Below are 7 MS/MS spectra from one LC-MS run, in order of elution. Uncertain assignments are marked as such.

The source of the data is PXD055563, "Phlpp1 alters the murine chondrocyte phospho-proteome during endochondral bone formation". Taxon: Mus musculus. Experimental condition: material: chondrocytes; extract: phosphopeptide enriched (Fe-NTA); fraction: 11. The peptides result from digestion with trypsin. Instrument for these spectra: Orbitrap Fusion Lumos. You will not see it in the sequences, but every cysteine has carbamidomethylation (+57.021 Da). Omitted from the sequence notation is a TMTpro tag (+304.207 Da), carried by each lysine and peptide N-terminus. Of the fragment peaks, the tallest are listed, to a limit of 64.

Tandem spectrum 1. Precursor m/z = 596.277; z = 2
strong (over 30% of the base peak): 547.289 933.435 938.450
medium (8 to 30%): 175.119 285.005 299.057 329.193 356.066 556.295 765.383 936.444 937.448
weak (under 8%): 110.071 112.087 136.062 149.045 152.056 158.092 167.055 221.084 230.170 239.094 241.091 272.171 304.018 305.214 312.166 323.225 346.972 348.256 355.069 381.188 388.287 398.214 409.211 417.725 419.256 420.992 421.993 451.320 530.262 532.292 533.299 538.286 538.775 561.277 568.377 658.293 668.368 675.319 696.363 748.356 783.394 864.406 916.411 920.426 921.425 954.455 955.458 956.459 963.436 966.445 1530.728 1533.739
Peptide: NNYS[Phospho]PGR
Est. probability: 99%
Other possibilities: nothing close
Ions assigned: imm R-NH3 112.087; y1-NH3 158.092; y1 175.119; whole tag 305.214; y3-NH3 312.166; y3 329.193; y4-H3PO4 398.214; b1 419.256; b2 533.299; precursor-H3PO4^2 547.289; y5-H3PO4 561.277; a3 668.368; y6-H3PO4 675.319; b3 696.363; b4-H3PO4 765.383

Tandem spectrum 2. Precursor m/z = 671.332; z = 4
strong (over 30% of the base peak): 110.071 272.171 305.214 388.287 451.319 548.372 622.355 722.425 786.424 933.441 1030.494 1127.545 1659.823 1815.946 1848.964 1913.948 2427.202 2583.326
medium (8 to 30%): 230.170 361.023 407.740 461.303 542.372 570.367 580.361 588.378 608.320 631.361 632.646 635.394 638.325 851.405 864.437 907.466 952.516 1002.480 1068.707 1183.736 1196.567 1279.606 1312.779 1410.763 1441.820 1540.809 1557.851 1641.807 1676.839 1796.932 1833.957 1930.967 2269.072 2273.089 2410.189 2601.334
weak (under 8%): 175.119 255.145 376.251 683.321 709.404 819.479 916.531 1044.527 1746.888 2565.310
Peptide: TSDAGDQKEHS[Phospho]EEEK
Est. probability: 90%
Other possibilities: nothing close
Ions assigned: imm H 110.071; whole tag 305.214; y1 451.319; y2 580.361; b3 608.320; y3 709.404; b6 851.405; y5-H3PO4 907.466; y11^2 1002.480; y6-H3PO4 1044.527; b9 1540.809; b11-H3PO4 1746.888; y10-H3PO4 1848.964

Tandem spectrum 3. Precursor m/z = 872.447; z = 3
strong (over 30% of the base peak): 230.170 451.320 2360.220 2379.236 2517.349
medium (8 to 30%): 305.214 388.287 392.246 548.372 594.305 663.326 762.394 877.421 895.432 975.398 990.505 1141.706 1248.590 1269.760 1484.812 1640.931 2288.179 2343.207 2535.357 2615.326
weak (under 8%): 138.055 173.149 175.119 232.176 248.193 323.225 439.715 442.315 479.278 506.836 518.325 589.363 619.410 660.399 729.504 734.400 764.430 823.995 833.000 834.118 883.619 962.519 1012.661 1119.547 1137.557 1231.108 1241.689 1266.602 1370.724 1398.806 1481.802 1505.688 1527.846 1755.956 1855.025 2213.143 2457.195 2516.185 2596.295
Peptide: SSDS[Phospho]VDIEEQEEKK
Est. probability: 99%
Other possibilities: nothing close
Ions assigned: whole tag 305.214; b1 392.246; y2^2 442.315; y1 451.320; b2 479.278; y3^2 506.836; b3 594.305; b4-H3PO4 663.326; b5-H3PO4 762.394; y7^2 764.430; b6-H3PO4 877.421; y2 883.619; b6 975.398; b7-H3PO4 990.505; y3 1012.661; b8-H3PO4 1119.547; y4 1141.706; b9-H3PO4 1248.590; y5 1269.760; y6 1398.806; b11-H3PO4 1505.688; y7 1527.846; y8 1640.931; y9 1755.956; y10 1855.025; precursor 2615.326

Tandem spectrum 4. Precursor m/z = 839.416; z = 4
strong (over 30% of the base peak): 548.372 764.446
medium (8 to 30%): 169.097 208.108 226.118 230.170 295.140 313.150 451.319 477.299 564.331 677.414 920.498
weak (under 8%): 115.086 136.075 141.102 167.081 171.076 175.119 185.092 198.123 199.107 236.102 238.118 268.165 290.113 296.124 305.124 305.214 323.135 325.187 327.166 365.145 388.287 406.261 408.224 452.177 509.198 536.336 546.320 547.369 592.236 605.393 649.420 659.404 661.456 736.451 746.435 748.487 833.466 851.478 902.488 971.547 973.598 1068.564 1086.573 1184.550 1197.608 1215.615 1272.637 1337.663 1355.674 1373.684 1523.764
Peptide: TASISSS[Phospho]PSEGTPAVGSYGCTPQSLPK
Est. probability: 80%
Other possibilities: nothing close
Ions assigned: imm Y 136.075; internal PA-CO 141.102; internal PS-H2O 167.081; internal PA 169.097; internal PS 185.092; internal PQ-CO 198.123; internal TP 199.107; internal PQ 226.118; internal PAV 268.165; internal PQS-H2O 295.140; whole tag 305.214; internal PQS 313.150; internal PAVG 325.187; internal TPQ 327.166; internal GSYG 365.145; b1 406.261; y1 451.319; b2 477.299; a3 536.336; b3-H2O 546.320; y2 548.372; b3 564.331; a4 649.420; b4-H2O 659.404; y3 661.456; b4 677.414; a5 736.451; b5-H2O 746.435; y4 748.487; b5 764.446; b6-H2O 833.466; b6 851.478; b7-H3PO4 920.498; y6 973.598; b9-H2O 1184.550

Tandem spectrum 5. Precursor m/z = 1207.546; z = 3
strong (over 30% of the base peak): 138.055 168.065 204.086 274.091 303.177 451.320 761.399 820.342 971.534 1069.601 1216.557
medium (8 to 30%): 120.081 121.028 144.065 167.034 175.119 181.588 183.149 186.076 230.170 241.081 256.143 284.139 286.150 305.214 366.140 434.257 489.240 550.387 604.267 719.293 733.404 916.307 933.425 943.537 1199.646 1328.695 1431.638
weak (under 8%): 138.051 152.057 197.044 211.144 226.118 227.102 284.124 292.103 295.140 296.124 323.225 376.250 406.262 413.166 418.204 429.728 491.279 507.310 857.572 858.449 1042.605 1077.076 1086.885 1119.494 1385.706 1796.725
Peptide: ETPEPLVEEGPQS[Phospho]PEGESQPWLTDDADQR
Est. probability: 95%
Other possibilities: nothing close
Ions assigned: y1 175.119; internal PL-CO 183.149; internal PL 211.144; internal PQ 226.118; internal PE 227.102; internal PW-CO 256.143; internal EGP 284.124; internal PW 284.139; y2-NH3 286.150; y2 303.177; whole tag 305.214; a1 406.262; internal EEGP 413.166; y3 418.204; b1 434.257; y4 489.240; a2 507.310; y5 604.267; y6 719.293; a4 733.404; b4 761.399; y7 820.342; b5 858.449; y8 933.425; a6 943.537; b6 971.534; y9 1119.494; b8 1199.646; y10 1216.557; b9 1328.695; b10 1385.706; y12 1431.638

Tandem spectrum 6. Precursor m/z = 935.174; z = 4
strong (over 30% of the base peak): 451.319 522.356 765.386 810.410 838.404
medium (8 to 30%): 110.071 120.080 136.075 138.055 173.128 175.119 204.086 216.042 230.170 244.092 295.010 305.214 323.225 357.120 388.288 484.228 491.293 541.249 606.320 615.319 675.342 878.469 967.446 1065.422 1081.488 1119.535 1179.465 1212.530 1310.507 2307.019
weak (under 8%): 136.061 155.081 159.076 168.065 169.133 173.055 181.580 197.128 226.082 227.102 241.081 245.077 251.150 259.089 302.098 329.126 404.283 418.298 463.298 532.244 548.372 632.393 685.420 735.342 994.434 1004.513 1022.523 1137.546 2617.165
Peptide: WDS[Phospho]YENMSADGEVLHTQGPVDGSLY[Phospho]AK
Est. probability: 99%
Other possibilities: nothing close
Ions assigned: imm H 110.071; imm Y 136.075; internal GP 155.081; internal SA 159.076; internal PV-CO 169.133; internal DG 173.055; internal PV 197.128; imm Y(ph) 216.042; internal EN-H2O 226.082; internal EN 244.092; internal LH 251.150; internal DGE 302.098; whole tag 305.214; internal LY[Phospho]-CO 329.126; internal LY[Phospho] 357.120; y1 451.319; a1 463.298; b1 491.293; y2 522.356; b2 606.320; b3-H3PO4 675.342; y3 765.386; y12^2 810.410; b4-H3PO4 838.404; y4 878.469; b5-H3PO4 967.446; y6-H2O 1004.513; y6 1022.523; b5 1065.422; b6-H3PO4 1081.488; y7-H2O 1119.535; y7 1137.546; b6 1179.465; b7-H3PO4 1212.530; b7 1310.507; b18-H3PO4 2307.019

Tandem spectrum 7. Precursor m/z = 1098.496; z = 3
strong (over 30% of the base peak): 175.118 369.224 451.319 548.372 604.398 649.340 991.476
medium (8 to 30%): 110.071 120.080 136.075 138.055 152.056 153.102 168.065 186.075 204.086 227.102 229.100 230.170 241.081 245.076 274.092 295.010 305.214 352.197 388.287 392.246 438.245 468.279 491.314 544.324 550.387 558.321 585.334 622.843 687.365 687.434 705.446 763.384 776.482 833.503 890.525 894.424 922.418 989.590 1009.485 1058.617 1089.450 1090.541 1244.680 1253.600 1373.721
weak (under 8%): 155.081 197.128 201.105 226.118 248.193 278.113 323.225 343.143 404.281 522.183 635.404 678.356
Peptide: SVLTAGGVS[Phospho]GEELDENYVPMNPNS[Phospho]PPR
Est. probability: 99%
Other possibilities: nothing close
Ions assigned: imm Y 136.075; y1 175.118; internal VP 197.128; internal PM-CO 201.105; internal PM 229.100; internal DE 245.076; internal NY 278.113; whole tag 305.214; internal PMN 343.143; y3-NH3 352.197; y3 369.224; b1 392.246; y4-H3PO4 438.245; b2 491.314; internal DENY 522.183; b3 604.398; y6-H3PO4 649.340; b4-H2O 687.434; b4 705.446; y7-H3PO4 763.384; b5 776.482; b6 833.503; b7 890.525; y8-H3PO4 894.424; b8 989.590; y9-H3PO4 991.476; b9-H3PO4 1058.617; y9 1089.450; y10-H3PO4 1090.541; b11-H3PO4 1244.680; y11-H3PO4 1253.600; b12-H3PO4 1373.721